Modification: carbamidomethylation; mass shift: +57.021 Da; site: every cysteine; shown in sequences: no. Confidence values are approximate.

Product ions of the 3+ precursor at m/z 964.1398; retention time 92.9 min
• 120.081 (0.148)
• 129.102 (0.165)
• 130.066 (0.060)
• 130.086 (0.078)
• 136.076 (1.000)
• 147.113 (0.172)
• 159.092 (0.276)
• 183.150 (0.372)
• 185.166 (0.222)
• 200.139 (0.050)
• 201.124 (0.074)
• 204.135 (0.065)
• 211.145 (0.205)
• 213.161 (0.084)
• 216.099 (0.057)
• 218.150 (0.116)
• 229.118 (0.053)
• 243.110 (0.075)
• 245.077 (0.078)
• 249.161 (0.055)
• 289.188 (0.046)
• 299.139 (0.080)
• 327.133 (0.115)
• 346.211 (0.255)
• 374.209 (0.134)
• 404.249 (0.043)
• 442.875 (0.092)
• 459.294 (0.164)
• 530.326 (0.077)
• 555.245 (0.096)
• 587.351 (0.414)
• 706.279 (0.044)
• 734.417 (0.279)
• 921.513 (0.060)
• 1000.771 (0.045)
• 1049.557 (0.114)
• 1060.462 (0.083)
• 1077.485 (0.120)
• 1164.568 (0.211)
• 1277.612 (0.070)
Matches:
- VIDENTYNQPIYYLDEWFGAIGAAK 99%
Modifications: none | Monoisotopic mass: 2889.3861 Da | Error: +4.0 ppm | Explained intensity: 89% | Protein match: Uncharacterized protein (FUT82_16415, A0A0B7GZK3) | Position in protein: 160-184 | Measured neutral mass: 2889.398 Da
Explained peaks: 120.081 imm F; 129.102 y1-H2O; 130.086 y1-NH3; 136.076 imm Y; 147.113 y1; 159.092 imm W; 183.150 PI-CO internal; 185.166 a2; 200.139 y2-H2O; 201.124 y2-NH3; 211.145 PI internal; 213.161 b2; 216.099 NT internal; 218.150 y2; 229.118 ID internal; 243.110 NQ internal; 245.077 DE internal; 289.188 y3; 299.139 YY-CO internal; 327.133 YY internal; 346.211 y4; 374.209 PIY internal; 459.294 y5; 530.326 y6; 555.245 YYLD internal; 587.351 y7; 734.417 y8; 1060.462 b9-NH3; 1077.485 b9; 1164.568 y11

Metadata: Sample details: material: cell pellet. Digestion enzyme: trypsin. The mass spectrometer used for acquisition was Q Exactive.